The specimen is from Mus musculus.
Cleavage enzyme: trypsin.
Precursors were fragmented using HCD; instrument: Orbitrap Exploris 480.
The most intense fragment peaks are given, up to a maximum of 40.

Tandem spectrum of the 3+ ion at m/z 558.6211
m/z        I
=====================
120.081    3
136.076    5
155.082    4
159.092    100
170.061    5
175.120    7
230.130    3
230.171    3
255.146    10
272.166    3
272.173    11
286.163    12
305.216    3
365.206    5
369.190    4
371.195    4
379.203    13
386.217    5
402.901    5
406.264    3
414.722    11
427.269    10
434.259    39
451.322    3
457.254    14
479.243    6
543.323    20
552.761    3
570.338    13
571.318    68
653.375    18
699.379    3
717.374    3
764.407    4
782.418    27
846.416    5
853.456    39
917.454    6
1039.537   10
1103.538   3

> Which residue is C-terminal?
Arginine, symbol R.

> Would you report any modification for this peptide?
Yes, the following: a TMTpro tag on the N-terminus and oxidation on M6.

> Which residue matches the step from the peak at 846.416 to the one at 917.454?
Here the gap is 71.038, a match for alanine (A) with its residue mass of 71.037.

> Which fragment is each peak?
ion	m/z
W immonium	159.09
y1	175.12
y2-NH3	255.15
y2	272.17
b2++	286.16
intact tag	305.22
y3-NH3	369.19
b3++	379.20
y3	386.22
a1	406.26
b4++	414.72
b1	434.26
y4	457.25
b5++	479.24
a2	543.32
b6++	552.76
y5	570.34
b2	571.32
y6-CH4SO	653.38
y6	717.37
y7-CH4SO	782.42
y7	846.42
y8-CH4SO	853.46
y8	917.45
y9-CH4SO	1039.54
y9	1103.54

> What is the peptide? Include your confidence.
#1 (+304.21)-EHWAEM(+15.99)LANPR, near certain, 99%